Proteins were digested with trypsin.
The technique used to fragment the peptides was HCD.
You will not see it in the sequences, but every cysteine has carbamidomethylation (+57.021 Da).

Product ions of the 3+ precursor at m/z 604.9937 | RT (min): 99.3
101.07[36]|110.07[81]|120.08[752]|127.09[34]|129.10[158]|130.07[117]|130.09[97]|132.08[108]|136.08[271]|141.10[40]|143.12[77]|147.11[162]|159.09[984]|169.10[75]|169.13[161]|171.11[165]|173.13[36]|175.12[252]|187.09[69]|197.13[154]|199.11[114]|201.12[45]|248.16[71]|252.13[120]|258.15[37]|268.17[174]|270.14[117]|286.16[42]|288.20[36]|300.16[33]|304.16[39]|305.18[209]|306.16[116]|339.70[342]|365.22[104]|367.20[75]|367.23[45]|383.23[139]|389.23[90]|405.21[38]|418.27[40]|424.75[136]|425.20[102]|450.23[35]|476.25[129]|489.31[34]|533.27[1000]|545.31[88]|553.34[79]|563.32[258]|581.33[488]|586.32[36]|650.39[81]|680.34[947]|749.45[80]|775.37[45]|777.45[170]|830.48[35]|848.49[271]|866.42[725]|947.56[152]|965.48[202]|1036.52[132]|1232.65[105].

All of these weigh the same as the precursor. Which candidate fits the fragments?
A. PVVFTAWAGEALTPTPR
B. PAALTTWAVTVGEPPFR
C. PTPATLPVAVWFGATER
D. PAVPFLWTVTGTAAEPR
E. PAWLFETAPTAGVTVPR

Candidate C. b and y ion matches: 2 for A, 2 for B, 16 for C, 4 for D and 2 for E.

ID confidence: probable
Assigned peaks:
- y1, 175.12
- y2, 304.16
- y3, 405.21
- y4, 476.25
- y5, 533.27
- y6, 680.34
- y7, 866.42
- y8, 965.48
- y9, 1036.52
- y11, 1232.65
- b2, 199.11
- b4, 367.20
- b6, 581.33
- b8, 777.45
- b9, 848.49
- b10, 947.56
- y7-NH3 2+, 425.20
- b5-H2O, 450.23
- b6-H2O, 563.32
- b9-H2O, 830.48
- a2, 171.11
- a3, 268.17
- a6, 553.34
- a8, 749.45
- PA-CO internal, 141.10
- PA internal, 169.10
- PV-CO internal, 169.13
- PV internal, 197.13
- TPA-H2O internal, 252.13
- TPA internal, 270.14
- VW internal, 286.16
- PVAV internal, 367.23
- PATL internal, 383.23
- Imm-F, 120.08
- Imm-W, 159.09